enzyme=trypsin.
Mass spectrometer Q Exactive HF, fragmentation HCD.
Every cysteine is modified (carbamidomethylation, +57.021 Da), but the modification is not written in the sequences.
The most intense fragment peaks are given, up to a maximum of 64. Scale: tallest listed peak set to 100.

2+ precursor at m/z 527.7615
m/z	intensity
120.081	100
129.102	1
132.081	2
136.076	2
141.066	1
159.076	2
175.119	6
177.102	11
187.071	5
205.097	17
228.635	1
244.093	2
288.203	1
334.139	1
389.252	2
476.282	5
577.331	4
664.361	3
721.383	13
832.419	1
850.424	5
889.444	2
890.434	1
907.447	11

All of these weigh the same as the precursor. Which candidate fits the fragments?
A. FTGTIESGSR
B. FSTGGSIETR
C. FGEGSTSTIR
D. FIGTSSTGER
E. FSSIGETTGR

C = FGEGSTSTIR.

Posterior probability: 0.99
Identified fragments: 120.081: Imm-F, 159.076: internal GE-CO, 175.119: y1, 177.102: a2, 187.071: internal GE, 205.097: b2, 244.093: internal GEG, 288.203: y2, 334.139: b3, 389.252: y3, 476.282: y4, 577.331: y5, 664.361: y6, 721.383: y7, 832.419: y8-H2O, 850.424: y8, 889.444: y9-H2O, 907.447: y9